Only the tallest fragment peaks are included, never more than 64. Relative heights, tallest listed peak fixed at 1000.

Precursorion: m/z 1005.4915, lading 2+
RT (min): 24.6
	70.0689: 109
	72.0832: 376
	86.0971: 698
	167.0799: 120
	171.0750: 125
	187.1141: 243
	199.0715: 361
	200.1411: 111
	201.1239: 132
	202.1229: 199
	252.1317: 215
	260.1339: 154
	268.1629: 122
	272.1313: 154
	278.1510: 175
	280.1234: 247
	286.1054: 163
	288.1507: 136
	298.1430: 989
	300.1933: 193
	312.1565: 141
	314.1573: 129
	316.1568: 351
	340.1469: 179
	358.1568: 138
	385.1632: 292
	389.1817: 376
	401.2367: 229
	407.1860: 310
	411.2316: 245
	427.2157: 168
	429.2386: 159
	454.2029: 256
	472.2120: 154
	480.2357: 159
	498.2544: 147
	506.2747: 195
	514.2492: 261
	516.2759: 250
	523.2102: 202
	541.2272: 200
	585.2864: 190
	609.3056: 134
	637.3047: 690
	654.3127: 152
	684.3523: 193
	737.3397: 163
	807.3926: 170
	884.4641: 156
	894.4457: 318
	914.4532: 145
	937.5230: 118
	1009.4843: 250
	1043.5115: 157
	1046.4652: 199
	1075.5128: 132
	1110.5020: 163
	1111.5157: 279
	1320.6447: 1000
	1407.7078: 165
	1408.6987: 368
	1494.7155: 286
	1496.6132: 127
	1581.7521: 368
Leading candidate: ESVLSSSPLTDSAVMVEMK (very strong)
PTMs: none
Chemical formula: C84H144N20O32S2
Calculated monoisotopic mass: 2008.9697 Da
Precursor mass error: -0.6 ppm
Share of listed intensity explained: 60%
Backbone bonds with an ion: 13 of 18
Protein match: Uncharacterized protein LOC726347 (LOC726347, A0A7M7MY95)
Residues: 273-291
Residues whose order the peaks leave open: E1-V3, P8-L9, A13-V14, M18-K19
Interpreted peaks:
	70.0689: 109 = ?
	72.0832: 376 = imm. V
	86.0971: 698 = imm. L/I
	167.0799: 120 = ?
	171.0750: 125 = ?
	187.1141: 243 = ?
	199.0715: 361 = b2-H2O
	200.1411: 111 = ?
	201.1239: 132 = internal LS
	202.1229: 199 = ?
	252.1317: 215 = ?
	260.1339: 154 = ?
	268.1629: 122 = ?
	272.1313: 154 = ?
	278.1510: 175 = y2
	280.1234: 247 = ?
	286.1054: 163 = ?
	288.1507: 136 = a3
	298.1430: 989 = b3-H2O
	300.1933: 193 = internal SVL
	312.1565: 141 = ?
	314.1573: 129 = ?
	316.1568: 351 = b3
	340.1469: 179 = ?
	358.1568: 138 = ?
	385.1632: 292 = ?
	389.1817: 376 = y3-H2O
	401.2367: 229 = a4
	407.1860: 310 = y3
	411.2316: 245 = b4-H2O
	427.2157: 168 = internal PLTD
	429.2386: 159 = b4
	454.2029: 256 = ?
	472.2120: 154 = ?
	480.2357: 159 = ?
	498.2544: 147 = b5-H2O
	506.2747: 195 = y4
	514.2492: 261 = internal PLTDS
	516.2759: 250 = b5
	523.2102: 202 = ?
	541.2272: 200 = ?
	585.2864: 190 = b6-H2O
	609.3056: 134 = ?
	637.3047: 690 = y5
	654.3127: 152 = ?
	684.3523: 193 = ?
	737.3397: 163 = ?
	807.3926: 170 = y7
	884.4641: 156 = ?
	894.4457: 318 = y8
	914.4532: 145 = ?
	937.5230: 118 = ?
	1009.4843: 250 = y9
	1043.5115: 157 = ?
	1046.4652: 199 = ?
	1075.5128: 132 = ?
	1110.5020: 163 = y10
	1111.5157: 279 = ?
	1320.6447: 1000 = y12
	1407.7078: 165 = y13
	1408.6987: 368 = ?
	1494.7155: 286 = y14
	1496.6132: 127 = ?
	1581.7521: 368 = y15

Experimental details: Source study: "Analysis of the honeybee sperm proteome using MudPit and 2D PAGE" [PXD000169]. Source organism: Apis mellifera. Experimental condition: material: sperm; time: adult male, 2-3 weeks after emergence; method: MudPIT, strong cation exchange then C18, Agilent QTOF. Protease for the digest: trypsin.